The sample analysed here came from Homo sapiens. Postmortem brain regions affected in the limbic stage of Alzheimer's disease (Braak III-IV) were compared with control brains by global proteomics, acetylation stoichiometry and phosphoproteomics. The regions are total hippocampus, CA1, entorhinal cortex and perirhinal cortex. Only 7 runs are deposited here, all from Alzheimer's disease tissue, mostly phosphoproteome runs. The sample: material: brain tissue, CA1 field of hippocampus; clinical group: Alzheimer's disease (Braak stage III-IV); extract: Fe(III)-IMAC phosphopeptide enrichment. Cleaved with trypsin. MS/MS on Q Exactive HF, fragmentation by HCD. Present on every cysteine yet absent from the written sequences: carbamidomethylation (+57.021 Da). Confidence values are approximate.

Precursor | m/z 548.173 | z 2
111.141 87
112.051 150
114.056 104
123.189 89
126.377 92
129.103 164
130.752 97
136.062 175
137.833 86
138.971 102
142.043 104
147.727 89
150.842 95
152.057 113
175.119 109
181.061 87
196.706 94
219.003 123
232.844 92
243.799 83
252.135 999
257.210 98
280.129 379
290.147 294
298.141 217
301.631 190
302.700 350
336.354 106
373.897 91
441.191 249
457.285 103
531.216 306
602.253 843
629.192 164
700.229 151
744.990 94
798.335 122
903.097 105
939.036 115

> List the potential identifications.
ES(ph)VAS(ph)GDDR (0.99)

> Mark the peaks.
175.119 [y1], 290.147 [y2], 298.141 [b3-98], 301.631 [y6-98(2+)], 531.216 [y5-98], 602.253 [y6-98], 629.192 [y5], 700.229 [y6]

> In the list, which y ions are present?
y1, y2, y5 and y6.

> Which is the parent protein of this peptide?
Microtubule-associated protein 1B (MAP1B, P46821), residues 991 to 999.

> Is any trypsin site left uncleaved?
Count: 0.